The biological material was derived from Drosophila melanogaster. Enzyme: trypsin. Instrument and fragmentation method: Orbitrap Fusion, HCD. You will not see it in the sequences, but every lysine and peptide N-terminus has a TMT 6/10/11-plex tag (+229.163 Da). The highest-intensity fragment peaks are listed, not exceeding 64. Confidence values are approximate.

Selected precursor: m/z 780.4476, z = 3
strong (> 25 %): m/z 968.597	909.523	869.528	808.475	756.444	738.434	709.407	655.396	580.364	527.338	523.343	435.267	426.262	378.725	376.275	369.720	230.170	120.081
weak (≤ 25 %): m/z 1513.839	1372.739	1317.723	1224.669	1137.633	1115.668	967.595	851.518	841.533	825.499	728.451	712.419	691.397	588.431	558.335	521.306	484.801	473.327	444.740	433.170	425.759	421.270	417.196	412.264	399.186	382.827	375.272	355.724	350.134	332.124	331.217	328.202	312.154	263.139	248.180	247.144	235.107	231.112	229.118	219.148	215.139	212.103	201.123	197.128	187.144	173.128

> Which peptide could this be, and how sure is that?
TPVQTIVFSDLTVEGFK [very strong]

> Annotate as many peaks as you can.
580.364 y3, 709.407 y4, 756.444 b5, 968.597 b7, 869.528 b6, 376.275 y1, 808.475 y5, 738.434 b5-18, 655.396 b4, 230.170 intact tag, 909.523 y6, 120.081 immonium F, 523.343 y2, 527.338 b3, 1317.723 b10, 331.217 b1, 1115.668 b8, 691.397 y4-18, 841.533 a6, 851.518 b6-18, 350.134 FSD internal, 201.123 TV internal, 247.144 VF internal, 173.128 TV-28 internal, 332.124 FSD-18 internal, 1137.633 y8, 219.148 VF-28 internal, 1224.669 y9, 1513.839 b12-18, 215.139 TI internal, 197.128 PV internal, 417.196 SDLT internal, 728.451 a5, 229.118 DL internal, 235.107 FS internal, 187.144 TI-28 internal